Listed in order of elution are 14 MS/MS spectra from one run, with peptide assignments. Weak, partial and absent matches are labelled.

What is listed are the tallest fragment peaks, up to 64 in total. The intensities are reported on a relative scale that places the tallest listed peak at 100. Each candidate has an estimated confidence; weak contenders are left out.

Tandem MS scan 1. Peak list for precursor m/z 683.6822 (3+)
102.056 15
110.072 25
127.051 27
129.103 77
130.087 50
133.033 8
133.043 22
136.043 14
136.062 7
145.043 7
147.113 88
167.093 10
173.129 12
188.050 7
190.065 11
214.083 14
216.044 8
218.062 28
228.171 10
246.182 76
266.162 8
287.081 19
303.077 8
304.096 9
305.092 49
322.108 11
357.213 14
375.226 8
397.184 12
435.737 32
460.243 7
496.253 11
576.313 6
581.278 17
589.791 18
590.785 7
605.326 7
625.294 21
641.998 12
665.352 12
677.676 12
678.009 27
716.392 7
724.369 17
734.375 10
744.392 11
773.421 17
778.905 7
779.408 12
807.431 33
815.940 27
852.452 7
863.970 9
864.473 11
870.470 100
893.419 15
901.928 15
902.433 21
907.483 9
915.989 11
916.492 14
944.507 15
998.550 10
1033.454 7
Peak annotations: 147.11 y1 | 246.18 y2 | 375.23 y3 | 870.47 y7 | 435.74 y7++ | 589.79 b10++ | 901.93 b15++ | 129.10 y1-H2O | 130.09 y1-NH3 | 228.17 y2-H2O | 357.21 y3-H2O | 724.37 y6-H2O | 852.45 y7-H2O | 581.28 b10-NH3++ | 893.42 b15-NH3++ | 677.68 precursor-NH3+++ | 496.25 internal KTHE | 102.06 E immonium | 110.07 H immonium | 678.01 precursor-NH3+++ M+1 | 902.43 b15++ M+1
Putative peptide: KMMSNQYVPVKTHEEVK via the M+1 peak
Estimated confidence: low, 55%
Close rivals: none of these (low, 45%)

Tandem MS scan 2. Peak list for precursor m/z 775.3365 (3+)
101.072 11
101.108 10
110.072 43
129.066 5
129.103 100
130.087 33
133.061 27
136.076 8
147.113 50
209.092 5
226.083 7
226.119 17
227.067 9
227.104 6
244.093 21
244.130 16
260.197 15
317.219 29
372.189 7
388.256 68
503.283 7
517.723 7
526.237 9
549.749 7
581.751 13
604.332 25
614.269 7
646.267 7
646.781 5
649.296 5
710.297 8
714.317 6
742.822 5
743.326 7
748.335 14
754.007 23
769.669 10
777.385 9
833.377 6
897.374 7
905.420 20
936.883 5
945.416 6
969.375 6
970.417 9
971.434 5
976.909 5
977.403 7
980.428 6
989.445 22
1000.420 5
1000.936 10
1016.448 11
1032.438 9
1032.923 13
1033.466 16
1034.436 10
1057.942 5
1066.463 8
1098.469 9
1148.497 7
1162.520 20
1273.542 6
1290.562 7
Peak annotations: none made
Putative peptide: none found

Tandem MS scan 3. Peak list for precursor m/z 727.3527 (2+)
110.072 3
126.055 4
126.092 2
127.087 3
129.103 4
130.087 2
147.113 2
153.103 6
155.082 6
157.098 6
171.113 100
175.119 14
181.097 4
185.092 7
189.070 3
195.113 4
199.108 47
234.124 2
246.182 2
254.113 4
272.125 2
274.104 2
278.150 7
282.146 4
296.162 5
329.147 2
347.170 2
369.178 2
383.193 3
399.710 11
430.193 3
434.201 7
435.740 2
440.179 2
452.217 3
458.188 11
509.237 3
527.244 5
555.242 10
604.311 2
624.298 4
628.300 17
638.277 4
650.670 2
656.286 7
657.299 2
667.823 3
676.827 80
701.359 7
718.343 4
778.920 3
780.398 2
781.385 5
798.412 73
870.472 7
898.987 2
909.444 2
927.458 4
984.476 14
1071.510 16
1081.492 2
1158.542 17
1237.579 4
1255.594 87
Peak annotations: 175.12 y1 | 347.17 y3 | 434.20 y4 | 604.31 y5 | 701.36 y6 | 798.41 y7 | 399.71 y7++ | 927.46 y8 | 984.48 y9 | 1071.51 y10 | 1158.54 y11 | 1255.59 y12 | 628.30 y12++ | 676.83 y13++ | 199.11 b2 | 296.16 b3 | 383.19 b4 | 527.24 b6 | 656.29 b7 | 780.40 y7-H2O | 781.39 y7-NH3 | 909.44 y8-H2O | 1237.58 y12-H2O | 667.82 y13-H2O++ | 181.10 b2-H2O | 278.15 b3-H2O | 452.22 b5-H2O | 509.24 b6-H2O | 638.28 b7-H2O | 171.11 a2 | 718.34 precursor-H2O++ | 157.10 internal PS-CO | 185.09 internal PS | 195.11 internal PP | 254.11 internal PSS-H2O | 272.13 internal PSS | 274.10 internal SGE | 282.15 internal PPS | 329.15 internal PSSG | 369.18 internal PPSS | 430.19 internal K[Acetyl]SGD | 458.19 internal PSSGE | 555.24 internal PPSSGE | 624.30 internal PPK[Acetyl]SGD | 126.09 K(ac)-NH3 immonium
Putative peptide: TPPSSGEPPK[Acetyl]SGDR
Estimated confidence: high, 90%

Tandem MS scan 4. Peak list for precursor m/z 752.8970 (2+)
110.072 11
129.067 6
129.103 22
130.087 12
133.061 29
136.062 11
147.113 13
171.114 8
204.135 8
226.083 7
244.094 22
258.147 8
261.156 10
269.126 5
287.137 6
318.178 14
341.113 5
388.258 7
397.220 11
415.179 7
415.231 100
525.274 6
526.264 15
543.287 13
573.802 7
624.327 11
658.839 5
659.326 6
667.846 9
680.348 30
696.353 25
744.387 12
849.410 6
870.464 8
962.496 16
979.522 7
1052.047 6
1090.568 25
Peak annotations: 147.11 y1 | 204.14 y2 | 261.16 y3 | 318.18 y4 | 415.23 y5 | 543.29 y6 | 680.35 y7 | 573.80 y11++ | 624.33 y12++ | 667.85 y13++ | 696.35 y14++ | 171.11 b2 | 258.15 b3 | 962.50 b9 | 1090.57 b10 | 129.10 y1-H2O | 130.09 y1-NH3 | 526.26 y6-NH3 | 658.84 y13-H2O++ | 659.33 y13-NH3++ | 744.39 precursor-NH3++ | 226.08 internal E[Dehydrated]N | 269.13 internal PGGG | 110.07 H immonium
Putative peptide: IGSTE[Dehydrated]NLKHQPGGGK
Estimated confidence: moderate, 75%
Close rivals: IGST[Dehydrated]ENLKHQPGGGK (very low, 15%); none of these (very low, 10%)

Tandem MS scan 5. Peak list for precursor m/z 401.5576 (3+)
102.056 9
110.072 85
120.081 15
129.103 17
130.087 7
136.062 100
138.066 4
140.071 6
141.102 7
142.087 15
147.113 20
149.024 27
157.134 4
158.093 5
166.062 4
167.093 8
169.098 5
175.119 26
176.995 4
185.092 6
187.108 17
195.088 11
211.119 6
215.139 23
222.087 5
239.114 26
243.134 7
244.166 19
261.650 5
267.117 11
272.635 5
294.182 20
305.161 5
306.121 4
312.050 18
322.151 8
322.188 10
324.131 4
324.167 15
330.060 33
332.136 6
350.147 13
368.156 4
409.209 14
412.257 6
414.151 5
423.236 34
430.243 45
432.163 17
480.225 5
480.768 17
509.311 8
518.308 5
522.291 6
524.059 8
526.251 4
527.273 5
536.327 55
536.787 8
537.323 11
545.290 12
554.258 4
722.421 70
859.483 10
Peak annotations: 175.12 y1 | 322.19 y2 | 423.24 y3 | 722.42 y5 | 859.48 y6 | 430.24 y6++ | 480.77 y7++ | 545.29 y8++ | 243.13 b2 | 158.09 y1-NH3 | 305.16 y2-NH3 | 518.31 y4-H2O | 215.14 a2 | 211.12 internal TH-CO | 239.11 internal TH | 324.17 internal HK[Carboxymethyl] | 350.15 internal ETH-H2O | 368.16 internal ETH | 554.26 internal ETHK[Carboxymethyl] | 102.06 E immonium | 110.07 H immonium | 120.08 F immonium
Putative peptide: IETHK[Carboxymethyl]LTFR
Estimated confidence: moderate, 75%
Close rivals: none of these (very low, 25%)

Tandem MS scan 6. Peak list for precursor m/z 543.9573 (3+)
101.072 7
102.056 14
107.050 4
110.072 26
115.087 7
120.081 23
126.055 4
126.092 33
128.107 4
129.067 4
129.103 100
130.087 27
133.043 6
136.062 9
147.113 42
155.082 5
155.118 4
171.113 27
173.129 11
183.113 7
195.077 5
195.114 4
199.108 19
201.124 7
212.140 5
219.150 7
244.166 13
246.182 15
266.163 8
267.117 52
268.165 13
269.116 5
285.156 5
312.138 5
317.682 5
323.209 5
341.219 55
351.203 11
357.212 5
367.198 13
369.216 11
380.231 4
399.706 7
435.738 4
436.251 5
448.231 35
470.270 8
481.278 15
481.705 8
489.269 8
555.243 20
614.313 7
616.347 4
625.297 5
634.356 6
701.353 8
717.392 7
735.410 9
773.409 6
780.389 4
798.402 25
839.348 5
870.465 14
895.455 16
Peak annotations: 147.11 y1 | 244.17 y2 | 341.22 y3 | 171.11 y3++ | 614.31 y6 | 701.35 y7 | 798.40 y8 | 399.71 y8++ | 895.46 y9 | 448.23 y9++ | 199.11 b2 | 367.20 b4 | 634.36 b6 | 317.68 b6++ | 735.41 b7 | 129.10 y1-H2O | 130.09 y1-NH3 | 323.21 y3-H2O | 780.39 y8-H2O | 616.35 b6-H2O | 717.39 b7-H2O | 268.17 a3 | 351.20 internal PK[Acetyl]T-H2O | 369.22 internal PK[Acetyl]T | 555.24 internal PPSSGE | 102.06 E immonium | 126.09 K(ac)-NH3 immonium
Putative peptide: TPPAPK[Acetyl]TPPSSGEPPK
Estimated confidence: high, 90%

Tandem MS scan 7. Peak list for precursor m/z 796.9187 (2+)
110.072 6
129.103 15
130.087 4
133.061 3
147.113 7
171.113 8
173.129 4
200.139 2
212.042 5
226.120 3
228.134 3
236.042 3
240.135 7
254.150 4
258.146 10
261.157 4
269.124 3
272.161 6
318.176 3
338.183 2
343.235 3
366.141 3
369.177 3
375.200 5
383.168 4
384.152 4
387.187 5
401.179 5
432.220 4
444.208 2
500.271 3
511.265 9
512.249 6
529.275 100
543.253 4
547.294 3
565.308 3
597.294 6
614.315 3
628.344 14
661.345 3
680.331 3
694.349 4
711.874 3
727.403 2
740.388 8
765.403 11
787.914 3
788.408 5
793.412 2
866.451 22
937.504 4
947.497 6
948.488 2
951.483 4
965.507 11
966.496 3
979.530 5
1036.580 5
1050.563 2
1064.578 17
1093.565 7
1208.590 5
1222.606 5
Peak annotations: none made
Putative peptide: unassigned

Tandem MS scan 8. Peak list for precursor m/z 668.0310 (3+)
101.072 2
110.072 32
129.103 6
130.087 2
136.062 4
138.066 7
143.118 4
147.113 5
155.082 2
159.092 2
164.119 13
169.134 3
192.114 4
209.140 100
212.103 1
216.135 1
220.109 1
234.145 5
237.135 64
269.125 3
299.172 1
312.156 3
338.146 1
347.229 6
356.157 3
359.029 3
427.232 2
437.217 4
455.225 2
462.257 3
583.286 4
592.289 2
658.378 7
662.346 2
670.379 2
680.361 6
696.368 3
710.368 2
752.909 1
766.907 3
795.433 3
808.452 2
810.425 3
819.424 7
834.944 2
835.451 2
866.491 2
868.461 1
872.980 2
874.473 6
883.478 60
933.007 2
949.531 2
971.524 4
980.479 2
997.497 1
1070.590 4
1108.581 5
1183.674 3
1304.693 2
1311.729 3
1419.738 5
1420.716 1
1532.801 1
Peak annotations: 147.11 y1 | 234.15 y2 | 347.23 y3 | 680.36 y6 | 808.45 y7 | 971.52 y8 | 1070.59 y9 | 1183.67 y10 | 1311.73 y11 | 834.94 y16++ | 883.48 y17++ | 933.01 y18++ | 237.14 b2 | 592.29 b7 | 129.10 y1-H2O | 130.09 y1-NH3 | 216.14 y2-H2O | 874.47 y17-H2O++ | 209.14 a2 | 662.35 precursor-NH3+++ | 155.08 internal PG | 212.10 internal PGG | 269.13 internal PGGG | 356.16 internal PGGGS | 455.23 internal PGGGSV | 101.07 Q immonium | 110.07 H immonium | 835.45 y16++ M+1
Putative peptide: HVPGGGSVQIVYKPVDLSK with a sodium ion in place of a proton (+21.982 Da); the site is not settled
Estimated confidence: high, 90%

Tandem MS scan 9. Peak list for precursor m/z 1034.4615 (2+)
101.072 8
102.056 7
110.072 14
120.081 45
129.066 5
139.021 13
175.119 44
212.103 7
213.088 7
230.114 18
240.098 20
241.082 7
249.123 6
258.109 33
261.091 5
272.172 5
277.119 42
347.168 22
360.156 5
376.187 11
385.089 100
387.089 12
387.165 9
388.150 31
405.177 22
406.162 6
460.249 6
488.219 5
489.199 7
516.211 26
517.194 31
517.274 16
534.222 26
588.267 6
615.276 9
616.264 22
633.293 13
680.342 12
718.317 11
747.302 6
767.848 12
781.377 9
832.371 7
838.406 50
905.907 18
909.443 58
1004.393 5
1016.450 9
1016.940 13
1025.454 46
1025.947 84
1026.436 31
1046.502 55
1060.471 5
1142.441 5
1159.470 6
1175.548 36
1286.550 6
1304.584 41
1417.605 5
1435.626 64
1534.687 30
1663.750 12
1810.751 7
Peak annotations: none made
Putative peptide: no reliable match

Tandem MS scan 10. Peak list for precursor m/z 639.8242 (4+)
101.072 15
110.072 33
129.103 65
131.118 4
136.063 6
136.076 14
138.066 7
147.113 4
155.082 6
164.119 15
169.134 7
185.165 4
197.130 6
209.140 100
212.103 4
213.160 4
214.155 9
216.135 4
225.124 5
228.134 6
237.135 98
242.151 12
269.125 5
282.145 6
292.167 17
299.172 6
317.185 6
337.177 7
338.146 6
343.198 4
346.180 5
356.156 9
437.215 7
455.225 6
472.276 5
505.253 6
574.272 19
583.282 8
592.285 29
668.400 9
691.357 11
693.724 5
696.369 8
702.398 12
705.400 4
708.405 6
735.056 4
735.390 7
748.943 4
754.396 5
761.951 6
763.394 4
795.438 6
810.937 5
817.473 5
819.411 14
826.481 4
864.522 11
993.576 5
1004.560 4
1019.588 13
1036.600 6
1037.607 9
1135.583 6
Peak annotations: 147.11 y1 | 237.14 b2 | 505.25 b6 | 592.29 b7 | 691.36 b8 | 346.18 b8++ | 819.41 b9 | 129.10 y1-H2O | 216.14 y2-H3PO4 | 317.19 y3-H3PO4 | 1135.58 y10-H3PO4 | 574.27 b7-H2O | 337.18 b8-H2O++ | 209.14 a2 | 155.08 internal PG | 169.13 internal VP-CO | 185.17 internal IV-CO | 197.13 internal VP | 212.10 internal PGG | 213.16 internal IV | 214.16 internal QI-CO | 228.13 internal VQ | 242.15 internal QI | 269.13 internal PGGG | 292.17 internal YK | 356.16 internal PGGGS | 455.23 internal PGGGSV | 101.07 Q immonium | 110.07 H immonium | 136.08 Y immonium
Putative peptide: HVPGGGSVQIVYKPVDLS[Phospho]KVTS[Phospho]K via the M+1 peak
Estimated confidence: low, 60%
Close rivals: HVPGGGSVQIVYKPVDLS[Phospho]KVT[Phospho]SK via the M+1 peak (very low, 20%); none of these (very low, 20%)

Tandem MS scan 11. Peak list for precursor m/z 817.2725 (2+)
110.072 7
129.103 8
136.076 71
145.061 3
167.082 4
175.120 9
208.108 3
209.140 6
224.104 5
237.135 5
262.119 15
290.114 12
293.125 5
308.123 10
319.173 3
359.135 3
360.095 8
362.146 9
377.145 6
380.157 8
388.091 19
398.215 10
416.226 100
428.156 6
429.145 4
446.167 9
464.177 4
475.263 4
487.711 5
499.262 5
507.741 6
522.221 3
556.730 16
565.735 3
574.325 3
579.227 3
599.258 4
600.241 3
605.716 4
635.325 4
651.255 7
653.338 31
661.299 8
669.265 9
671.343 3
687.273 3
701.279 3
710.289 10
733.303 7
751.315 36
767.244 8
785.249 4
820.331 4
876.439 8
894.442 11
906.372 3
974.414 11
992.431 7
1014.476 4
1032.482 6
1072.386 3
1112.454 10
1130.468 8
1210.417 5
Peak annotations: 175.12 y1 | 319.17 y3 | 416.23 y4 | 751.32 y7 | 1072.39 y10 | 145.06 b2 | 308.12 b3 | 398.22 y4-H2O | 499.26 y5-H3PO4 | 579.23 y5-H2O | 653.34 y7-H3PO4 | 733.30 y7-H2O | 820.33 y8-H3PO4 | 974.41 y10-H3PO4 | 487.71 y10-H3PO4++ | 290.11 b3-H2O | 377.15 b4-H2O | 464.18 b5-H3PO4 | 785.25 b8-H3PO4 | 136.08 Y immonium
Putative peptide: SGYSS[Phospho]PGS[Phospho]PGT[Phospho]PGSR
Estimated confidence: low, 45%
Close rivals: SGYS[Phospho]SPGS[Phospho]PGT[Phospho]PGSR (low, 45%); S[Phospho]GYSSPGS[Phospho]PGT[Phospho]PGSR (very low, 5%)

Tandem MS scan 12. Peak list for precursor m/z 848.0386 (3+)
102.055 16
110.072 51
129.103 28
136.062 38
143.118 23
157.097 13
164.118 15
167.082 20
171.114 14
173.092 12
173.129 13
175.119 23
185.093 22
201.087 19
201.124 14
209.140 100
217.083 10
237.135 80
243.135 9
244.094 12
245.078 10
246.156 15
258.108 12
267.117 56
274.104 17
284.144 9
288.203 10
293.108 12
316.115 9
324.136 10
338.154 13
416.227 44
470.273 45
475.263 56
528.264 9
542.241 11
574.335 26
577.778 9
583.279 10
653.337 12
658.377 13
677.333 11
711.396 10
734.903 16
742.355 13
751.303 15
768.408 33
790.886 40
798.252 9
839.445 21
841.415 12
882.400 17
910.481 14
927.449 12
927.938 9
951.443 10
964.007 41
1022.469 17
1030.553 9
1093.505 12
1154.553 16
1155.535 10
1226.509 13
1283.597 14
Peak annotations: 175.12 y1 | 246.16 y2 | 475.26 y4 | 574.34 y5 | 711.40 y6 | 768.41 y7 | 839.45 y8 | 910.48 y9 | 1154.55 y11 | 577.78 y11++ | 1283.60 y12 | 284.14 b6-NH3++ | 258.11 internal EAG | 316.12 internal DEA | 102.06 E immonium | 110.07 H immonium
Putative peptide: REAGIGDT[Phospho]PS[Phospho]LEDEAAGHVTQAR via the M+2 peak
Estimated confidence: high, 90%

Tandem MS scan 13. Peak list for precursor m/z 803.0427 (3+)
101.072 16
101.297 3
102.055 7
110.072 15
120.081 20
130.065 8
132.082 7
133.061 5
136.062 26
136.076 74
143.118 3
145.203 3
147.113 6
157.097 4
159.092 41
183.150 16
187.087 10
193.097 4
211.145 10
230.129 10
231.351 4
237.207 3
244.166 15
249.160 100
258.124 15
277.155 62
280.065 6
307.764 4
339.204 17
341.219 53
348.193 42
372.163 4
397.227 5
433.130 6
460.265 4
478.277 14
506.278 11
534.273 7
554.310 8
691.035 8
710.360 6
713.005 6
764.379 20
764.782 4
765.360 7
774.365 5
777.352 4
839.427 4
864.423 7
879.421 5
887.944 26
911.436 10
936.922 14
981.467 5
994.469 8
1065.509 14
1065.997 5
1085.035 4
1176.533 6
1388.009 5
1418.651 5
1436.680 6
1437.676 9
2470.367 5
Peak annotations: 147.11 y1 | 244.17 y2 | 341.22 y3 | 478.28 y4 | 911.44 y9 | 936.92 y17++ | 277.16 b2 | 348.19 b3 | 534.27 b4 | 460.27 y4-H2O | 994.47 y10-H3PO4 | 1065.51 y11-H3PO4 | 1436.68 y14-H3PO4 | 887.94 y17-H3PO4++ | 249.16 a2 | 506.28 a4 | 183.15 internal PL-CO | 211.15 internal PL | 230.13 internal AW-CO | 258.12 internal AW | 339.20 internal PLQ | 397.23 internal WPL | 710.36 internal PLQGWQ | 101.07 Q immonium | 110.07 H immonium | 120.08 F immonium | 136.08 Y immonium | 159.09 W immonium | 1437.68 y14-H3PO4 M+1
Putative peptide: YIAWPLQGWQAT[Phospho]FGGGDHPPK via the M+1 peak
Estimated confidence: very high, 99%

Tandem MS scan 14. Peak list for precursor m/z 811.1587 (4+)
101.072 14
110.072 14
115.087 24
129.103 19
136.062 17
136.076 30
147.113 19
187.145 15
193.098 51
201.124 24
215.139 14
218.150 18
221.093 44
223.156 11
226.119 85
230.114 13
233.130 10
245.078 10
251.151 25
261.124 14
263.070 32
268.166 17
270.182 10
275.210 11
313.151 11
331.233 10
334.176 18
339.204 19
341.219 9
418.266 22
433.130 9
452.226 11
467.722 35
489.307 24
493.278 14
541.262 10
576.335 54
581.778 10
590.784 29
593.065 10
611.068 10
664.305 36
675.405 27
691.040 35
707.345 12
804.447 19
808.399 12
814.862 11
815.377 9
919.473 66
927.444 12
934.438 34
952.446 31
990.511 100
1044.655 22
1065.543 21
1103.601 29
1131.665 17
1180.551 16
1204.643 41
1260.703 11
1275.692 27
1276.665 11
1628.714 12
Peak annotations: 147.11 y1 | 218.15 y2 | 331.23 y3 | 418.27 y4 | 489.31 y5 | 576.34 y6 | 675.41 y7 | 804.45 y8 | 919.47 y9 | 990.51 y10 | 1103.60 y11 | 1204.64 y12 | 1275.69 y13 | 251.15 b2 | 452.23 b4 | 707.35 b7 | 808.40 b8 | 952.45 b10 | 1065.54 b11 | 1180.55 b12 | 590.78 b12++ | 664.31 b13++ | 1628.71 b16 | 814.86 b16++ | 129.10 y1-H2O | 201.12 y2-NH3 | 934.44 b10-H2O | 467.72 b10-H2O++ | 581.78 b12-H2O++ | 223.16 a2 | 187.15 internal TL-CO | 215.14 internal TL | 226.12 internal PQ | 245.08 internal DE | 263.07 internal DM[Oxidation] | 313.15 internal SPQ | 339.20 internal PQL | 101.07 Q immonium | 110.07 H immonium
Putative peptide: HLSNVS[Dehydrated]STGSIDM[Oxidation]VDSPQLATLADEVSASLAK
Estimated confidence: very low, 30%
Close rivals: HLSNVSS[Dehydrated]TGSIDM[Oxidation]VDSPQLATLADEVSASLAK (very low, 30%); HLSNVSSTGS[Dehydrated]IDM[Oxidation]VDSPQLATLADEVSASLAK (very low, 20%); HLSNVSST[Dehydrated]GSIDM[Oxidation]VDSPQLATLADEVSASLAK (very low, 5%); none of these (very low, 15%)

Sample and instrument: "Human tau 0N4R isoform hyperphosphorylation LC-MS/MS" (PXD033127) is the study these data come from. Origin (species): Homo sapiens. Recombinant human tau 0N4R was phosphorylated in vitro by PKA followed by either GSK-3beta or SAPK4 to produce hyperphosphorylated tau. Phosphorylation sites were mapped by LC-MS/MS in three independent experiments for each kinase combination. Sample conditions: material: recombinant tau 0N4R protein; genotype: wild type tau; treatment: PKA then GSK-3beta phosphorylation. Digest: trypsin. MS used: Q Exactive.